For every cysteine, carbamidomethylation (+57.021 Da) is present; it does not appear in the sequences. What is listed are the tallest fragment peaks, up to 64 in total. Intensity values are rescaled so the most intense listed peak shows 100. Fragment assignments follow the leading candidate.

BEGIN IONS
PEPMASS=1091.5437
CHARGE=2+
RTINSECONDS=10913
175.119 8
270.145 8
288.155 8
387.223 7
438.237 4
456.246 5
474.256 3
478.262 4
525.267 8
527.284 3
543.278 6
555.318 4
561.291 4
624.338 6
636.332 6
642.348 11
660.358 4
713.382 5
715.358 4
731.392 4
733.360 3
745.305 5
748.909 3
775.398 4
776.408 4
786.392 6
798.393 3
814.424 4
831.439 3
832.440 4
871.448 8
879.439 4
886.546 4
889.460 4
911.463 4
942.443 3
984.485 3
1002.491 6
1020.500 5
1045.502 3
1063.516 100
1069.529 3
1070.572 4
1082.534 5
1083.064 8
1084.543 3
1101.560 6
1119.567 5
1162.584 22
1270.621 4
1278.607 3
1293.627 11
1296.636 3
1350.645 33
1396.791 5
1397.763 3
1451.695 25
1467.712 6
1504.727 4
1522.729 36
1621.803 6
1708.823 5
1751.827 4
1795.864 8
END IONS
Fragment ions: 175.119 y1 +R | 478.262 y4 +TTT | 636.332 y6 +SA | 879.439 y8 +GW | 1063.516 y10 +PS | 1162.584 y11 +V | 1293.627 y12 +M | 1350.645 y13 +G | 1451.695 y14 +T | 1522.729 y15 +A | 1621.803 y16 +V | 1708.823 y17 +S | 1795.864 y18 +S | 288.155 b3 +SSL | 387.223 b4 +V | 474.256 b5 +S | 561.291 b6 +S | 660.358 b7 +V | 731.392 b8 +A | 832.440 b9 +T | 889.460 b10 +G | 1020.500 b11 +M | 1119.567 b12 +V | 1045.502 y10-H2O | 1504.727 y15-H2O | 270.145 b3-H2O | 456.246 b5-H2O | 543.278 b6-H2O | 642.348 b7-H2O | 713.382 b8-H2O | 814.424 b9-H2O | 871.448 b10-H2O | 1002.491 b11-H2O | 1101.560 b12-H2O | 1082.534 parent-H2O(2+)
Peptide call: SSLVSSVATGMVPSGWSATTTR
Conf.: confident, 99%
Modified residues: none; Precursor mass error: -0.3 ppm; Intensity explained: 76%; Cleavages seen: 14 of 21; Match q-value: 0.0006; Termini: one end was not made by the enzyme; Order not fixed by the main ion series: S1-L3, P13-S14, G15-W16, S17-A18

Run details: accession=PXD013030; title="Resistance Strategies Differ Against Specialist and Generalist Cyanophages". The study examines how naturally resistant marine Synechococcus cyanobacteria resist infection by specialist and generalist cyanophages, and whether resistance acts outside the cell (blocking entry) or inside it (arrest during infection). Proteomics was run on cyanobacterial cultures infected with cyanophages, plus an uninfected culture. The sample: organism: Synechococcus; treatment: uninfected. Enzyme used for proteolysis: trypsin. The spectra come from Q Exactive, and fragmentation was by HCD.